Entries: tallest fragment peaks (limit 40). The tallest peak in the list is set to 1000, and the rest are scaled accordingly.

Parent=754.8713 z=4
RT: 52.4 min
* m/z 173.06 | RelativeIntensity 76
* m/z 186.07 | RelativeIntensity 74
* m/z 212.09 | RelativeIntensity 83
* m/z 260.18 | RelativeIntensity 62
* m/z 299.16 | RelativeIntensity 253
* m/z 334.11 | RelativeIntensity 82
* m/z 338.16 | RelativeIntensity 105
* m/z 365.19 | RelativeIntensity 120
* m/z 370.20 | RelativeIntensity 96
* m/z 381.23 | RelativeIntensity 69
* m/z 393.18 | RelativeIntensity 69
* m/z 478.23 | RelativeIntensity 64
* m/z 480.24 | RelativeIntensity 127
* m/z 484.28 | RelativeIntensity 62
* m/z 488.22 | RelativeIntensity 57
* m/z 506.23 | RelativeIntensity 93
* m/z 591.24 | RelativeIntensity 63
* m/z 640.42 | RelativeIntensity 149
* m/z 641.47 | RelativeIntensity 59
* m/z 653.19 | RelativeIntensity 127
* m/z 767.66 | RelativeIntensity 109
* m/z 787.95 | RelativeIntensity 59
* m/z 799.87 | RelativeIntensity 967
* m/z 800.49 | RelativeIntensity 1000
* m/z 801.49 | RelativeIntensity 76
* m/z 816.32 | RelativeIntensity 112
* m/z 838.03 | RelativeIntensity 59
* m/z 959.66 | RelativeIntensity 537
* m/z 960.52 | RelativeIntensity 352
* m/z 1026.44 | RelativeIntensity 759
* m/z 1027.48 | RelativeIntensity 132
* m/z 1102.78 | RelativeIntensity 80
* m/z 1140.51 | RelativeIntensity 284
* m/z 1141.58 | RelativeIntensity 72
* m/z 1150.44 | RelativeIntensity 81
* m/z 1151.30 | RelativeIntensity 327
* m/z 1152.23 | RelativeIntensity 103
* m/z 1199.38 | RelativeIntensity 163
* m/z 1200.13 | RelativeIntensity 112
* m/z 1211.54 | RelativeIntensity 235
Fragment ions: [(260.18, "y2 +LK"), (959.66, "y16^2"), (640.42, "y16^3"), (1102.78, "y19^2 +DAV"), (1151.30, "y20^2 +P"), (767.66, "y20^3"), (1199.38, "y21^2 +P"), (173.06, "b2 +AT"), (393.18, "b4 +GY"), (506.23, "b5 +I"), (212.09, "b3-18"), (488.22, "b5-18"), (816.32, "b16-18^2"), (365.19, "a4"), (478.23, "a5"), (800.49, "y21^3 or y7-18")]
Putative peptide: ATGYILPPDAVPFVHAHHC[+57.0215]N[+0.9840]DVQSELK
Match probability: 40%
Next best: ATGYILPPDAVPFVHAHHC[+57.0215]NDVQ[+0.9840]SELK [25%]; ATGYILPPDAVPFVHAHHC[+57.0215]NDVQSELK isolated at M+1 [5%]
Observed mass: 3015.456 Da

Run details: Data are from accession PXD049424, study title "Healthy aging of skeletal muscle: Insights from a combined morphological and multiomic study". Sample source (organism): Homo sapiens. Sample details: material: skeletal muscle biopsy; clinical group: healthy (no neuromuscular disorder); extract: whole tissue protein lysate, tryptic digest. Digestion was done with trypsin. The peptide ions were fragmented by HCD; the mass spectrometer was Orbitrap Fusion Lumos. MS2 resolution: low (0.5 m/z tolerance).